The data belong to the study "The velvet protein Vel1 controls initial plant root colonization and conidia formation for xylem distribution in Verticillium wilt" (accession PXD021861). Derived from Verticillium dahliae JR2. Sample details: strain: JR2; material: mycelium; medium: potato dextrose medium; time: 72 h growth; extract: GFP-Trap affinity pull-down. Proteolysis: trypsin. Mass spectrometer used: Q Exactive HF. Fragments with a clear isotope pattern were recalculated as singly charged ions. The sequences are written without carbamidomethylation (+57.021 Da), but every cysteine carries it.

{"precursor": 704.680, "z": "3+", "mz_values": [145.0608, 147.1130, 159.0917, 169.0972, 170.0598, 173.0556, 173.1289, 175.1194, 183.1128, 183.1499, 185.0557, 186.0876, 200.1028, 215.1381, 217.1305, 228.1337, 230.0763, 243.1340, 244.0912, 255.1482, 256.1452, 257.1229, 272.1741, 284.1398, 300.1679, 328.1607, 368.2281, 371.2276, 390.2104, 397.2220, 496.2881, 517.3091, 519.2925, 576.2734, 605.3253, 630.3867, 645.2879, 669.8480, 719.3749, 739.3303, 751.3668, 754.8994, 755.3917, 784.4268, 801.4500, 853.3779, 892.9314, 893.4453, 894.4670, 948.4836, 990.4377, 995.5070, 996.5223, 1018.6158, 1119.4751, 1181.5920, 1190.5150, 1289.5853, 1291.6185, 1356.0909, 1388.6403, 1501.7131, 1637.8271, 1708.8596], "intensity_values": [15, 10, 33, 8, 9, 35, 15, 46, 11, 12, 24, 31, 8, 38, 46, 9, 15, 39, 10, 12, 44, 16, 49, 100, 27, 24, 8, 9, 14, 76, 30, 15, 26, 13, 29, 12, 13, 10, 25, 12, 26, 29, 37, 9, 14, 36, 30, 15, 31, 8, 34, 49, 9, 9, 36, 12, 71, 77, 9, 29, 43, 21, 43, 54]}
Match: AAGQPWLVVAEHNYGEGSAR, probability 99%
PTMs: none | Chemical formula: C93H138N28O29 | Backbone bonds with an ion: 13 of 19 | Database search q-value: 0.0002 | Neutral mass: 2111.018 Da
Ion assignments: 175.1194 [y1 +R], 390.2104 [y4 +GSA], 576.2734 [y6 +GE], 739.3303 [y7 +Y], 853.3779 [y8 +N], 990.4377 [y9 +H], 1119.4751 [y10 +E], 1190.5150 [y11 +A], 1289.5853 [y12 +V], 645.2879 [y12^2], 1388.6403 [y13 +V], 1501.7131 [y14 +L], 751.3668 [y14^2], 892.9314 [y16^2 +PW], 200.1028 [b3 +AAG], 328.1607 [b4 +Q], 300.1679 [a4], 244.0912 [internal-GEG], 257.1229 [internal-AGQ], 397.2220 [internal-PWL], 496.2881 [internal-PWLV], 159.0917 [immonium W]